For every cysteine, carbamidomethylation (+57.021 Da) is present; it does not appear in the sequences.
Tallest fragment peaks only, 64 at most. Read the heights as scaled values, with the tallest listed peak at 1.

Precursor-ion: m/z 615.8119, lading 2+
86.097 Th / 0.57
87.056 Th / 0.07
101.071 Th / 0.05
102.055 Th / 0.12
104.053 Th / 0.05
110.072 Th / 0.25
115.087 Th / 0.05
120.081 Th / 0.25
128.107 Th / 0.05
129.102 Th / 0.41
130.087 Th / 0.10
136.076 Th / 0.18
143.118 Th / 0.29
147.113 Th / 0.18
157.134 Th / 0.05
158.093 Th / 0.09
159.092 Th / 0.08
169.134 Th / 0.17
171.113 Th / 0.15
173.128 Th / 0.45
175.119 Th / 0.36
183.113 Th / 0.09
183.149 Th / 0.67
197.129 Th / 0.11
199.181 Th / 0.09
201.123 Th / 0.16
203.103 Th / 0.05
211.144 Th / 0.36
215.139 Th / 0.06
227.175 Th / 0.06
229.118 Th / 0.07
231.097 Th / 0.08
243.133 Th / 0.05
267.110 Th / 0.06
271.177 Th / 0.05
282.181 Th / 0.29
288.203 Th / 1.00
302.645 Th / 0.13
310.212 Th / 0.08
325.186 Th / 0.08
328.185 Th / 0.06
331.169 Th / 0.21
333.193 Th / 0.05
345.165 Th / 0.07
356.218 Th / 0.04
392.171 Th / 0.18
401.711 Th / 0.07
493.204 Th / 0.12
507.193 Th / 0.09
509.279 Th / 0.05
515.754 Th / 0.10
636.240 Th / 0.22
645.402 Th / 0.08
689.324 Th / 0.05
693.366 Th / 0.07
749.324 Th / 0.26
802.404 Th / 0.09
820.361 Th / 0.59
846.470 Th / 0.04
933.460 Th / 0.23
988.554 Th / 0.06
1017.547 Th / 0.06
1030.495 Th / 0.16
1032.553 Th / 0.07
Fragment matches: 86.097 immonium L/I; 102.055 immonium E; 158.093 y(1)-NH3; 173.128 a(2); 175.119 y(1); 183.113 b(2)-H2O; 201.123 b(2); 282.181 int(PLA); 392.171 y(3); 507.193 y(4); 515.754 y(9)++; 636.240 y(5); 749.324 y(6); 820.361 y(7); 1030.495 y(9)
Suggested sequence: SIPLAIEDCGR
Match confidence: 99%
Not ruled out: none in contention
Elemental formula: C51H87N15O18S | Monoisotopic mass: 1229.6074 Da | Intensity explained: 35% | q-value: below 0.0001 | Protein match: Spectrin alpha actinin (EmuJ_000151600, A0A087VZH0) | Position in protein: 291-301 | Neutral mass: 1229.609 Da

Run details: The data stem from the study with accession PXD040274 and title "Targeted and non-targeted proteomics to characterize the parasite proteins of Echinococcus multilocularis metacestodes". Sample: Echinococcus multilocularis. The sample: material: metacestode vesicle tissue; method: nanoLC C18, Q Exactive, data-dependent label-free. The proteins underwent trypsin digestion. Ion dissociation was performed by HCD.